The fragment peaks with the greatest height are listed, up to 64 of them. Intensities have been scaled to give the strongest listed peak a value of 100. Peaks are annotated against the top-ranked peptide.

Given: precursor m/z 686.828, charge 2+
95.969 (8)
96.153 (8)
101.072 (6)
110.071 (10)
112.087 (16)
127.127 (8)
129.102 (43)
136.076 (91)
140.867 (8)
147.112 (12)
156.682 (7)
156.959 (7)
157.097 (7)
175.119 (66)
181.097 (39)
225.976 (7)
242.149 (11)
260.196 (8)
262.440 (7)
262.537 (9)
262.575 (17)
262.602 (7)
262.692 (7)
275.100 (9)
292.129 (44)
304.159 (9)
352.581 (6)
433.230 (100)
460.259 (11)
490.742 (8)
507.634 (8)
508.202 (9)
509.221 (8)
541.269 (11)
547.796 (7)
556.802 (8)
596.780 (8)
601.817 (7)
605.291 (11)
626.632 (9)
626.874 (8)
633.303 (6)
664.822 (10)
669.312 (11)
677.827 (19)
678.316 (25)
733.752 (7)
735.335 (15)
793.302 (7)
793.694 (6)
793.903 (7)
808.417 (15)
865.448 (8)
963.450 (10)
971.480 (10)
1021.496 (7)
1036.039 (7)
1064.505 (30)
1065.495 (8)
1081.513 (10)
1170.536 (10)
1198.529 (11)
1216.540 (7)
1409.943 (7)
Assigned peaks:
  175.12 y1 +R
  304.16 y2 +E
  460.26 y3 +R
  865.45 y6 +LYE
  433.23 y6 2+
  490.74 y7 2+ +D
  1081.51 y8 +T
  541.27 y8 2+
  605.29 y9 2+ +Q
  292.13 b2 +YQ
  508.20 b4 +TD
  1198.53 b9
  735.34 y5-NH3
  963.45 y7-NH3
  1064.51 y8-NH3
  596.78 y9-NH3 2+
  275.10 b2-NH3
  1170.54 a9
  677.83 p-H2O 2+
  678.32 p-NH3 2+
  101.07 imm. Q
  112.09 imm. R-NH3
  136.08 imm. Y
Best match: YQTDLYERER
Match confidence: very high, 99%
PTMs: none
Bonds covered: 7 of 9
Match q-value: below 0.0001
Protein's organism: Homo sapiens

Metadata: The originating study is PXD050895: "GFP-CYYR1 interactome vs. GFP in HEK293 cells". Sample origin: Homo sapiens. Recorded for this sample: strain: HEK293; material: cell lysate; extract: GFP-Trap affinity pull-down. Digestion protease: trypsin. Instrument and fragmentation method: Q Exactive HF-X, HCD.